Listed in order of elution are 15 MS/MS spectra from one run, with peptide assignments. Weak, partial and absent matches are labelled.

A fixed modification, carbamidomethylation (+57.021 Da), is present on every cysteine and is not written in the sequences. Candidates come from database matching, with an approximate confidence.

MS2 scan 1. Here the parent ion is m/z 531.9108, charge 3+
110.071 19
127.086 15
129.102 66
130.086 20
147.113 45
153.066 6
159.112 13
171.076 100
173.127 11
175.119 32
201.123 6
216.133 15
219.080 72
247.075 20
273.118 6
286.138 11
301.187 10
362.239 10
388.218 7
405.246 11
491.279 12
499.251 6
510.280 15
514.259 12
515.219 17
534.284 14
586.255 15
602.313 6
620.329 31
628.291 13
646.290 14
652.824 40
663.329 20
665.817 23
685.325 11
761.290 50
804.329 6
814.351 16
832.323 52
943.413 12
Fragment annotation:
147.113 y1 +K
405.246 y3 +SK[Carbamyl]
534.284 y4 +E
663.329 y5 +E
247.075 b2 +DM
761.290 b7
832.323 b8 +A
129.102 y1-H2O
130.086 y1-NH3
301.187 y2-NH3
388.218 y3-NH3
665.817 y12-NH3++
219.080 a2
804.329 a8
286.138 internal-DAV
Interpretation: DMAGRDDAVEESK[Carbamyl]K
Est. probability: 0.90
Chemical formula: C62H104N20O27S | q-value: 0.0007 | Protein match: Myosin motor domain-containing protein (DPMN_026642, A0A9D4RDQ0) | Residues the ladder does not order: D1-M2, A3-D7, S12-K13

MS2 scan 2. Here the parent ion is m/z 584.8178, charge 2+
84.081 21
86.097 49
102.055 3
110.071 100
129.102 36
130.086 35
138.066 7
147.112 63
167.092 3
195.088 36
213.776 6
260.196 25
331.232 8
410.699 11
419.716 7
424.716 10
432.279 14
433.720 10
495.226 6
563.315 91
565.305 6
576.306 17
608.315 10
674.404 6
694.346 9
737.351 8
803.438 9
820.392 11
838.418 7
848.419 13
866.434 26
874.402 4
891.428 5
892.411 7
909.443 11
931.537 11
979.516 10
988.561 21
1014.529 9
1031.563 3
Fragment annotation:
147.112 y1 +K
260.196 y2 +I
331.232 y3 +A
432.279 y4 +T
674.404 y6 +IE
803.438 y7 +E
1031.563 y9 +GK[Carbamyl]
195.088 b2 +HG
495.226 b4 +K[Carbamyl]E
608.315 b5 +I
737.351 b6 +E
838.418 b7 +T
909.443 b8 +A
129.102 y1-H2O
130.086 y1-NH3
1014.529 y9-NH3
820.392 b7-H2O
410.699 b7-H2O++
891.428 b8-H2O
892.411 b8-NH3
167.092 a2
576.306 prec-NH3++
84.081 imm K-NH3
86.097 imm L/I
102.055 imm E
110.071 imm H
Interpretation: HGK[Carbamyl]EIETAIK
Est. probability: 0.75
Could also be: [Carbamyl]-HGKEIETAIK, probability 0.15
Protein match: Annexin (DPMN_098065, A0A9D4R6A9)

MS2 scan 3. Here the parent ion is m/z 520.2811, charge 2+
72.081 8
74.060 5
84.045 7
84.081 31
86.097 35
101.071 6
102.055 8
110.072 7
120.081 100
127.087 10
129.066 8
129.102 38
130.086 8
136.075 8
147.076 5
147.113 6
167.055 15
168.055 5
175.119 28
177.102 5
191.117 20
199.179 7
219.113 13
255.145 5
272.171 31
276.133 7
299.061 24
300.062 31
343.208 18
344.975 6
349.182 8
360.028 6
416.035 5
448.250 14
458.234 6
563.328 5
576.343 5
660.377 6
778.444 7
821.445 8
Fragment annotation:
175.119 y1 +R
349.182 y3 +SS
448.250 y4 +V
821.445 y7 +TTK[Carbamyl]
219.113 b2 +FA
191.117 a2
72.081 imm V
74.060 imm T
120.081 imm F
Interpretation: FATTK[Carbamyl]VSSR
Est. probability: 0.40
Could also be: [Carbamyl]-FATTKVSSR, probability 0.05

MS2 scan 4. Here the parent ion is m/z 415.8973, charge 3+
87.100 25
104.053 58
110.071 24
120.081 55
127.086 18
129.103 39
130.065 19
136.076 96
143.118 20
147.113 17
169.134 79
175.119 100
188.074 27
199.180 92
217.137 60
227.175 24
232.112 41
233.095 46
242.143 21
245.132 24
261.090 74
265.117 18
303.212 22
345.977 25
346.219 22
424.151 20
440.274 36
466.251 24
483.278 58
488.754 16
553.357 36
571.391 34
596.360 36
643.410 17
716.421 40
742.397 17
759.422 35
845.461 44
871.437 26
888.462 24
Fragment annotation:
175.119 y1 +R
346.219 y2 +K[Carbamyl]
483.278 y3 +H
242.143 y3++
596.360 y4 +I
759.422 y5 +Y
888.462 y6 +E
227.175 b2 +IL
466.251 y3-NH3
742.397 y5-NH3
871.437 y6-NH3
199.180 a2
217.137 internal-LM-CO
233.095 internal-ME-CO
245.132 internal-LM
261.090 internal-ME
424.151 internal-MEY
104.053 imm M
110.071 imm H
136.076 imm Y
Interpretation: ILMEYIHK[Carbamyl]R
Est. probability: 0.90
Chemical formula: C56H92N16O14S | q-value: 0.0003 | Protein match: Ribosomal protein L19 (DPMN_022613, A0A9D4NQE4) | Residues the ladder does not order: none

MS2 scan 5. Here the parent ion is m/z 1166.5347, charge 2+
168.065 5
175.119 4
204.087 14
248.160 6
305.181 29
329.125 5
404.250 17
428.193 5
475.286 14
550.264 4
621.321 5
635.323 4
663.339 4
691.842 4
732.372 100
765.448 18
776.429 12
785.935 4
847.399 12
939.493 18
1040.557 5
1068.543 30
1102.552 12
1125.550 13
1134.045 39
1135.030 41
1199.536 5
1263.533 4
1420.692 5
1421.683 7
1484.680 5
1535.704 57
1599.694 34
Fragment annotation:
248.160 y2 +TK
305.181 y3 +G
404.250 y4 +V
475.286 y5 +A
635.323 y6 +C
732.372 y7 +P
847.399 y8 +D
1263.533 y12
550.264 b4
663.339 b5 +L
776.429 b6 +L
939.493 b7 +Y
1068.543 b8 +E
1125.550 b9 +G
1484.680 b12 +PM[Oxidation]D
1599.694 b13 +D
1199.536 y12-CH4SO
1535.704 b13-CH4SO
329.125 internal-PCA
428.193 internal-PCAV
Interpretation: YRTELLYEGPM[Oxidation]DDPCAVGTK via the M+1 peak
Est. probability: 0.98
Chemical formula: C100H155N25O35S2 | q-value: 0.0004 | Protein match: Tr-type G domain-containing protein (DPMN_107685, A0A9D4K7C8) | Residues the ladder does not order: Y1-E4, P10-D12, T19-K20

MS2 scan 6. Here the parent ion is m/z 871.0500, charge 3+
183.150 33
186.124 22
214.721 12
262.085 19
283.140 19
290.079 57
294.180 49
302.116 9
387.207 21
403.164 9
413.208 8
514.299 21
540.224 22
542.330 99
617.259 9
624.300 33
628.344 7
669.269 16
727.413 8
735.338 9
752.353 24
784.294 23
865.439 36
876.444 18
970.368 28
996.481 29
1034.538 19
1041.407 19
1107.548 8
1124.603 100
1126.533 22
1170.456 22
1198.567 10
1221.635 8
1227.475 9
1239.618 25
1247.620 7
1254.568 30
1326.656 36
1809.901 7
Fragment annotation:
294.180 y2 +FK
624.300 y5 +SQD
752.353 y6 +Q
865.439 y7 +L
996.481 y8 +M
1254.568 y10 +EE
290.079 b2 +CE
403.164 b3 +I
540.224 b4 +H
669.269 b5 +E
784.294 b6 +D
970.368 b7 +W
1041.407 b8 +A
1170.456 b9 +E
1227.475 b10 +G
735.338 y6-NH3
262.085 a2
186.124 internal-GK
Interpretation: CEIHEDWAEGKEEMLQSQDFK via the M+2 peak
Est. probability: 0.99
Chemical formula: C111H165N29O40S2 | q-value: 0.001 | Protein match: F-actin cross-linking protein (DPMN_090261, A0A9D4KXE1) | Residues the ladder does not order: C1-E2, S17-D19, F20-K21

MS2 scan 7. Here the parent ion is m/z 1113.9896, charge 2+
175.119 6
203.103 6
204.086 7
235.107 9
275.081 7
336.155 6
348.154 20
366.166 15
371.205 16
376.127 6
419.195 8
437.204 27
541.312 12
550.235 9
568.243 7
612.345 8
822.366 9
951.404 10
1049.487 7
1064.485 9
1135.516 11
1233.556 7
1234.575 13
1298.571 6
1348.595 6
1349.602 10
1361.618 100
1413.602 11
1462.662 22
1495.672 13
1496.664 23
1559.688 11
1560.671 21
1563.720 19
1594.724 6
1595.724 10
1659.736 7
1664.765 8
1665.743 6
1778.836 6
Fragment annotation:
371.205 y3 +HSK
541.312 y5 +GL
612.345 y6 +A
1049.487 y9 +CNY
203.103 b2 +TT
366.166 b3 +Y
437.204 b4 +A
568.243 b5 +M
1348.595 y12-CH4SO
1495.672 y13-CH4SO
348.154 b3-H2O
419.195 b4-H2O
550.235 b5-H2O
336.155 internal-TYA
1349.602 y12-CH4SO isotope
1496.664 y13-CH4SO isotope
Interpretation: TTYAMVFDTM[Oxidation]CNYAGLHSK via the M+1 peak
Est. probability: 0.90
Could also be: TTYAMVFDTM[Oxidation]CN[Deamidated]YAGLHSK, probability 0.10
Chemical formula: C96H144N24O31S3 | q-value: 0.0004 | Protein match: Transglutaminase-like domain-containing protein (DPMN_165243, A0A9D4EVQ6) | Residues the ladder does not order: V6-M10, C11-Y13, G15-L16, H17-K19

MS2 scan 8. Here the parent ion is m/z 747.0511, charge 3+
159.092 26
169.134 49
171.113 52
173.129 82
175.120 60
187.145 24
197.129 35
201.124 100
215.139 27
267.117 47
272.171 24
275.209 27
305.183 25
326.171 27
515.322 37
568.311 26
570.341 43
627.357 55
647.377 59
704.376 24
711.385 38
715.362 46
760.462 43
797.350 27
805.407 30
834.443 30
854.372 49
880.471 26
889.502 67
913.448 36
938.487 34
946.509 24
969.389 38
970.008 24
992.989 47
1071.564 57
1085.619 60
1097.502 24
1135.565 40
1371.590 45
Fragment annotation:
275.209 y2 +KK
647.377 y6
760.462 y7 +I
889.502 y8 +E
1085.619 y10 +PV
970.008 y17++
171.113 b2 +IG
326.171 internal-PVE
Interpretation: IGEPPM[Oxidation]YTTFPVEIGSDIKK via the M+1 peak
Est. probability: 0.90
Chemical formula: C102H160N22O32S | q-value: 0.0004 | Protein match: Asparagine synthetase [glutamine-hydrolyzing] (DPMN_014774, A0A9D4NBL2) | Residues the ladder does not order: I1-G2, P4-F10, P11-V12, G15-I18

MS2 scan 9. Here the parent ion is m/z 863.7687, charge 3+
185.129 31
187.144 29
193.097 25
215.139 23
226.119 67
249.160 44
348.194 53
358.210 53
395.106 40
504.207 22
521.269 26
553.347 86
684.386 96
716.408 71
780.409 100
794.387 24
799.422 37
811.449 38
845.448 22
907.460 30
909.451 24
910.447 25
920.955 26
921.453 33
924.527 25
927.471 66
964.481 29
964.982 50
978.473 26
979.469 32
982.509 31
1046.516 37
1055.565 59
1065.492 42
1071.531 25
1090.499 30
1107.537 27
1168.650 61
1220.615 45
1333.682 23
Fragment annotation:
780.409 y6
909.451 y7 +E
1046.516 y8 +H
794.387 y14++
907.460 y16++ +LI
964.982 y17++ +D
716.408 y6-CH4SO
845.448 y7-CH4SO
982.509 y8-CH4SO
Interpretation: GITPQYDLIANEGAVHEPTFIM[Oxidation]R via the M+1 peak
Est. probability: 0.90
Chemical formula: C115H178N30O36S | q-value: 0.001 | Protein match: DRBM domain-containing protein (DPMN_064715, A0A9D4CCQ2) | Residues the ladder does not order: G1-Y6, A10-V15, P18-R23

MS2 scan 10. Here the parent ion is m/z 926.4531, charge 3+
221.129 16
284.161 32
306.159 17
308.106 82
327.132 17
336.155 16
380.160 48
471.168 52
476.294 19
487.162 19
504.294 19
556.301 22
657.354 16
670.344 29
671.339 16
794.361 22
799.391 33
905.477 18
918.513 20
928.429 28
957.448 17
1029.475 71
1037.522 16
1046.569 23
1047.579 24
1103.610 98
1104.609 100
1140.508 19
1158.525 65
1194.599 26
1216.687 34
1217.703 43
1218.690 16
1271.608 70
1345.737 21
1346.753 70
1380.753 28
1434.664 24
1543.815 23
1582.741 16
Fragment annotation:
306.159 y2 +MR
556.301 y4 +HL
670.344 y5 +N
799.391 y6 +E
928.429 y7 +E
1029.475 y8 +T
1158.525 y9 +E
1271.608 y10 +L
1434.664 y11 +Y
1194.599 b10
671.339 b11++ +F
1140.508 y9-H2O
284.161 b3-H2O
336.155 internal-STF
Interpretation: LSTFVKPCFNFYLETEENHLMR via the M+2 peak
Est. probability: 0.90
Chemical formula: C126H187N31O36S2 | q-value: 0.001 | Protein match: SAM-dependent MTase RsmB/NOP-type domain-containing protein (DPMN_169396, A0A9D4IC68) | Residues the ladder does not order: L1-N10, H19-L20, M21-R22

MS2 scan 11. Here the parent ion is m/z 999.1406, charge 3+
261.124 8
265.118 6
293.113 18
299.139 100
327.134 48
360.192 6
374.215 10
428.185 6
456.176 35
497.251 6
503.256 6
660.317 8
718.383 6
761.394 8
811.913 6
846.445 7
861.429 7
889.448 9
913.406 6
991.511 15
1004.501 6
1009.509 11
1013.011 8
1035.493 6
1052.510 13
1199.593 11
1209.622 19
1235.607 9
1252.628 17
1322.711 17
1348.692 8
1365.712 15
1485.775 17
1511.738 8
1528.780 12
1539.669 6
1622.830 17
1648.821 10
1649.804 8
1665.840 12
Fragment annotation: -
Interpretation: no peptide assigned

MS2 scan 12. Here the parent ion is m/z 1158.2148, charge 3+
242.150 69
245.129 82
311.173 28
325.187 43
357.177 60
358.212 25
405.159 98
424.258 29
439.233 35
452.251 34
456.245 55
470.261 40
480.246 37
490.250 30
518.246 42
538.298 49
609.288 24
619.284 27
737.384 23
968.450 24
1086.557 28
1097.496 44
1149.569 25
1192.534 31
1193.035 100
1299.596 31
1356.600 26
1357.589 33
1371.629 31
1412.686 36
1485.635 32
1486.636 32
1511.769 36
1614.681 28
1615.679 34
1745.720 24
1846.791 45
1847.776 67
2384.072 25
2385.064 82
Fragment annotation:
480.246 y4
609.288 y5 +E
737.384 y6 +K
968.450 y8 +CA
1097.496 y9 +E
1356.600 y11 +CV
1485.635 y12 +E
1614.681 y13 +E
1745.720 y14 +M
2384.072 y20
1192.534 y20++
242.150 b3 +IGA
470.261 b5 +LD
1086.557 b10
452.251 b5-H2O
325.187 internal-PVQ
357.177 internal-GALD
358.212 internal-PFI
405.159 internal-CPF
439.233 internal-PVQN
518.246 internal-CPFI
538.298 internal-PVQNV
1193.035 y20++ isotope
1486.636 y12 isotope
1615.679 y13 isotope
2385.064 y20 isotope
Interpretation: IGALDVCPFIPVQNVTMEECVECAKEFGEK via the M+3 peak
Est. probability: 0.40
Could also be: IGALDVCPFIPVQN[Deamidated]VTMEECVECAKEFGEK via the M+2 peak, probability 0.35; IGALDVCPFIPVQ[Deamidated]NVTMEECVECAKEFGEK via the M+2 peak, probability 0.10
Protein match: Formimidoyltransferase-cyclodeaminase (DPMN_065497, A0A9D3YTN5)

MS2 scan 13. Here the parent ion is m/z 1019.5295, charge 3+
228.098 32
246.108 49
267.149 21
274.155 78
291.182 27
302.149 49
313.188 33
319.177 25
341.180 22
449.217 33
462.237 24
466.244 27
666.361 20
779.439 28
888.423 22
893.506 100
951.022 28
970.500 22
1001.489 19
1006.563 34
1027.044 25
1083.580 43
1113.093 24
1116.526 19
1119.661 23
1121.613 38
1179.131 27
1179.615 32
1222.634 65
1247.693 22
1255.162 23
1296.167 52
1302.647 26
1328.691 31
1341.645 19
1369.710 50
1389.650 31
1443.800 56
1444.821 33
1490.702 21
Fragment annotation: -
Interpretation: not identified

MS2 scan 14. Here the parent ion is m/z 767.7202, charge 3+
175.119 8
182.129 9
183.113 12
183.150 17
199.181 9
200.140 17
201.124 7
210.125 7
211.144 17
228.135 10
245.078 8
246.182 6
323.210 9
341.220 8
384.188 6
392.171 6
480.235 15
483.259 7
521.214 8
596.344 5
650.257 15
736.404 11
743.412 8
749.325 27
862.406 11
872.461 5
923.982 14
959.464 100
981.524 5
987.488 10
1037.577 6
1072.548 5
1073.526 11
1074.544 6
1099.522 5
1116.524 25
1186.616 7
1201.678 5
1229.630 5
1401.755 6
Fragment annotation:
175.119 y1 +R
392.171 y3 +CG
521.214 y4 +E
650.257 y5 +E
749.325 y6 +V
862.406 y7 +L
959.464 y8 +P
480.235 y8++
1072.548 y9 +I
211.144 b2 +IP
596.344 b5 +K[Carbamyl]DV
743.412 b6 +F
872.461 b7 +E
987.488 b8 +D
1116.524 b9 +E
183.113 b3-NH3++
183.150 a2
245.078 internal-ED
384.188 internal-PK[Carbamyl]D
483.259 internal-PK[Carbamyl]DV
Interpretation: IPK[Carbamyl]DVFEDELIPLVEECGR
Est. probability: 0.75
Could also be: [Carbamyl]-IPKDVFEDELIPLVEECGR, probability 0.05

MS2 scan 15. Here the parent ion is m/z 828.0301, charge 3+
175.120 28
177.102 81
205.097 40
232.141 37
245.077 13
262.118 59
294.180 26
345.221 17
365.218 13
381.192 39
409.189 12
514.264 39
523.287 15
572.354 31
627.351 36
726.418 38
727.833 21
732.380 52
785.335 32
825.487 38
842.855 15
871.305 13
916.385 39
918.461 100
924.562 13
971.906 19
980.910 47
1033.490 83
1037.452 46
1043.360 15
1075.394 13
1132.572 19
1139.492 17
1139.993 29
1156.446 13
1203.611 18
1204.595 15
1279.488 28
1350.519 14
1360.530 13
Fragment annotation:
175.120 y1 +R
232.141 y2 +G
345.221 y3 +I
572.354 y5 +NL
732.380 y6 +C
918.461 y7 +W
1033.490 y8 +D
1132.572 y9 +V
1203.611 y10 +A
727.833 y12++ +ND[Cation:Na]
785.335 y13++ +D
842.855 y14++ +D
916.385 y15++ +F
980.910 y16++ +E
1037.452 y17++ +I
1139.492 y19++ +GF
205.097 b2 +GF
262.118 b3 +G
409.189 b4 +F
1279.488 b11
1350.519 b12 +A
971.906 y16-H2O++
177.102 a2
381.192 a4
1139.993 y19++ isotope
Interpretation: GFGFIEFDDNDAVDWCNLIGR with a sodium ion in place of a proton (+21.982 Da) (unlocalised)
Est. probability: 0.90
Protein match: RRM domain-containing protein (DPMN_017848, A0A9D4S7U8)

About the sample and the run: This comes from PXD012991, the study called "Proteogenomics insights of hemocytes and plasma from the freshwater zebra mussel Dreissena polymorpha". The analysed material came from Dreissena polymorpha. Peptides were generated by digestion with trypsin. Analysis was carried out on Q Exactive.